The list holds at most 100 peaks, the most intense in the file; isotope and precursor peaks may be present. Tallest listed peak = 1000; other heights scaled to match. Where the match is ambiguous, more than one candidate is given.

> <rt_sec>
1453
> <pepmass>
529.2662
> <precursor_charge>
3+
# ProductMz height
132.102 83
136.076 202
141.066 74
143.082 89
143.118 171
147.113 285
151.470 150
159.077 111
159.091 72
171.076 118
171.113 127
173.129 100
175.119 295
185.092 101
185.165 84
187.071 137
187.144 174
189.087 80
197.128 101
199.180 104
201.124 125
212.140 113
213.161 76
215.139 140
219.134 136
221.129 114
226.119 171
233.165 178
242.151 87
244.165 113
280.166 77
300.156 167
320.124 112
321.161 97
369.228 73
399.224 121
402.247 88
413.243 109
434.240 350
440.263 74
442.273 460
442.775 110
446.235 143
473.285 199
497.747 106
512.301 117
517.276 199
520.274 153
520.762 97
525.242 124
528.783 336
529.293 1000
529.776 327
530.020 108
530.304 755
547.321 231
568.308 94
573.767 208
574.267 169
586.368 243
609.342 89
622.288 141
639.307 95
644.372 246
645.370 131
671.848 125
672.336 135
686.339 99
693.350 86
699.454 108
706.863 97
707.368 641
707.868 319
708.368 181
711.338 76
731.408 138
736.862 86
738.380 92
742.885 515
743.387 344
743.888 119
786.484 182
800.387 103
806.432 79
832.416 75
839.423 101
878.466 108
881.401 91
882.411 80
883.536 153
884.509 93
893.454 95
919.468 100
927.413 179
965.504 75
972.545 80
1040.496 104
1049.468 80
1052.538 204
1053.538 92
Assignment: LTFD[Carbamidomethyl]SSFSPNTGKK, tentative
Neutral mass: 1584.777 Da
Labelled peaks:
m/z 147.113: y1
m/z 187.144: a2
m/z 197.128: b2-H2O
m/z 215.139: b2
m/z 547.321: y5
m/z 644.372: y6
m/z 645.370: y6 iso1
m/z 686.339: y12++
m/z 711.338: b13-H2O++
m/z 731.408: y7
m/z 736.862: y13++
m/z 878.466: y8
m/z 965.504: y9
m/z 1052.538: y10
m/z 1053.538: y10 iso1

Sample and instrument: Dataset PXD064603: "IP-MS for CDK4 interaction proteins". The biological source of the sample is Homo sapiens. Sample conditions: strain: HEK-293T; material: cells; genotype: Flag empty vector; treatment: anti-Flag immunoprecipitation; time: 48 h after transfection; extract: Flag M2-agarose pull-down, SDS-PAGE. Digestion: trypsin. The instrument in this experiment was Orbitrap Fusion Lumos; ions were fragmented by HCD.